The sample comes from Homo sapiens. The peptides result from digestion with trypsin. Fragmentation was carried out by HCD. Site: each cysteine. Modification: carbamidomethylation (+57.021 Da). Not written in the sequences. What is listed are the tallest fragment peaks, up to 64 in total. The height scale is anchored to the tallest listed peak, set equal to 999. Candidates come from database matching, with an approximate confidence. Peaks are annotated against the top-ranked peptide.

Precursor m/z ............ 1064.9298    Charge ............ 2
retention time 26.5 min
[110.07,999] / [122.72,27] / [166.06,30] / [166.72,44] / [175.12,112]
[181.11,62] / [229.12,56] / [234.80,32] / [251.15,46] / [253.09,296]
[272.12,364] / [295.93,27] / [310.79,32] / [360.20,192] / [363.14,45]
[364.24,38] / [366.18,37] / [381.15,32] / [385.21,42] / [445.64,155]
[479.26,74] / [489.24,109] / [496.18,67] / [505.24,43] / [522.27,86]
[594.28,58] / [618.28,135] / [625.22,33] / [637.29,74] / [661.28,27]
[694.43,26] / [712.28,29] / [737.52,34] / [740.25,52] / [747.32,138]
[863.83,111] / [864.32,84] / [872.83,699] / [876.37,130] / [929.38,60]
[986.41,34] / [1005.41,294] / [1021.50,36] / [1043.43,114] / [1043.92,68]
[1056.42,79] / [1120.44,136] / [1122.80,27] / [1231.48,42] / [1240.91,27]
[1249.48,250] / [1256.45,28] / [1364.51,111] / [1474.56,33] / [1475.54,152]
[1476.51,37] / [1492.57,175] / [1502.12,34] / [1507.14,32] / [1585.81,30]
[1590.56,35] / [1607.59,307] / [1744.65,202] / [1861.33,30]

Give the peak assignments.
175.12  y1 +R
360.20  y3 +GQ
489.24  y4 +E
618.28  y5 +E
747.32  y6 +E
876.37  y7 +E
1005.41  y8 +E
1120.44  y9 +D
1249.48  y10 +E
1364.51  y11 +D
1492.57  y12 +Q
1607.59  y13 +D
1744.65  y14 +H
872.83  y14++
929.38  y15++ +I
272.12  b2 +[Carbamyl]-DL
385.21  b3 +I
522.27  b4 +H
637.29  b5 +D
1231.48  y10-H2O
1474.56  y12-H2O
1475.54  y12-NH3
1590.56  y13-NH3
863.83  y14-H2O++
864.32  y14-NH3++
1056.42  precursor-NH3++
251.15  int. IH
253.09  int. HD
364.24  int. LIH
366.18  int. IHD
381.15  int. HDQ
479.26  int. LIHD
496.18  int. HDQD
110.07  imm. H

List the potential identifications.
1) [Carbamyl]-DLIHDQDEDEEEEEGQR: confident

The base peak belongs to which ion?
Ion: imm. H. m/z: 110.07. Corresponds to the immonium ion of histidine.

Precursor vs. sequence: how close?
We calculate m/z 1064.9305, so the error is -0.7 ppm.

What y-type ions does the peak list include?
y1, y3, y4, y5, y6, y7, y8, y9, y10, y11, y12, y13, y14 and y15.